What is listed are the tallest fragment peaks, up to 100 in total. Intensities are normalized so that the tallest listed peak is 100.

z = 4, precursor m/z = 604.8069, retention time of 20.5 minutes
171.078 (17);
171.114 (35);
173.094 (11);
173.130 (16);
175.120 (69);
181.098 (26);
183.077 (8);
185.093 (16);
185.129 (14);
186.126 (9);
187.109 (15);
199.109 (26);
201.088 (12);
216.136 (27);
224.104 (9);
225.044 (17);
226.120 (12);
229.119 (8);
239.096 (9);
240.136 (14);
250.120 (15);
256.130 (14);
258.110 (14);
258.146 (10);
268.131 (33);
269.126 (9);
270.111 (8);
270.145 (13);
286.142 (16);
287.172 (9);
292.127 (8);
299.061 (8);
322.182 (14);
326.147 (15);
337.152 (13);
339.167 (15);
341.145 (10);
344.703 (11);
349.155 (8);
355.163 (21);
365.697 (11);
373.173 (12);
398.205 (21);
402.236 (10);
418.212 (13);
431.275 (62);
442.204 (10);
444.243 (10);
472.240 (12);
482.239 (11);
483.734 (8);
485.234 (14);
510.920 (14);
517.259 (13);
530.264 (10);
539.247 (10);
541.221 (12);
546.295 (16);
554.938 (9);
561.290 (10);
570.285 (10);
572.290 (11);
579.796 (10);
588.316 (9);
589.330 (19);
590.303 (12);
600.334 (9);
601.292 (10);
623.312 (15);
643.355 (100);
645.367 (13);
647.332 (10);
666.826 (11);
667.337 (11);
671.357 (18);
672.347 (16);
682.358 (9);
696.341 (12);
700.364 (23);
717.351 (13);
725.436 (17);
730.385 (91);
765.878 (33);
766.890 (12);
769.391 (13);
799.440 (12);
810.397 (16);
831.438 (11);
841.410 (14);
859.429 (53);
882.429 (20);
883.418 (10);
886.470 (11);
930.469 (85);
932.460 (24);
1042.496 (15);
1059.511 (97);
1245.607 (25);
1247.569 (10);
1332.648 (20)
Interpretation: VSKSPTAQSPTSSVEAESPDQKR (confidence 99%)
Modified residues: none; Calculated mass: 2415.1878 Da; Backbone bonds with an ion: 17 of 22; Protein match: GRAM domain-containing protein 2B (Gramd2b, Q6PEM6); Protein positions: 54-76; Order not fixed by the main ion series: V1-S2, K3-S4, P5-T6, A7-Q8, Q21-K22
Fragment matches: {"175.120": "y1", "431.275": "y3", "546.295": "y4", "643.355": "y5", "322.182": "y5++", "730.385": "y6", "365.697": "y6++", "859.429": "y7", "930.469": "y8", "1059.511": "y9", "530.264": "y9++", "579.796": "y10++", "1245.607": "y11", "623.312": "y11++", "1332.648": "y12", "666.826": "y12++", "717.351": "y13++", "765.878": "y14++", "510.920": "y14+++", "187.109": "b2", "402.236": "b4", "600.334": "b6", "799.440": "b8", "886.470": "b9", "1042.496": "y9-NH3", "171.114": "internal PT-CO", "173.094": "internal TA", "181.098": "internal PT-H2O", "183.077": "internal EA-H2O", "185.093": "internal SP", "199.109": "internal PT", "201.088": "internal EA", "216.136": "internal SK", "229.119": "internal VE", "268.131": "internal SPT-H2O", "270.145": "internal PTA", "286.142": "internal SPT", "341.145": "internal PDQ", "373.173": "internal SPTS", "398.205": "internal PTAQ", "472.240": "internal PTSSV", "485.234": "internal PTAQS"}

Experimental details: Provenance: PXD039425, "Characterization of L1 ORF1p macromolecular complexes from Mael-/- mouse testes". Taxon: Mus musculus. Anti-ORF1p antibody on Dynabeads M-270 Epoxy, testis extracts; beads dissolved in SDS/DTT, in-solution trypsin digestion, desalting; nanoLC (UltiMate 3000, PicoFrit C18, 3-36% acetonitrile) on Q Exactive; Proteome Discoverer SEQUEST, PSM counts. Digestion protease: trypsin. Spectra were acquired by HCD fragmentation; the instrument was Q Exactive.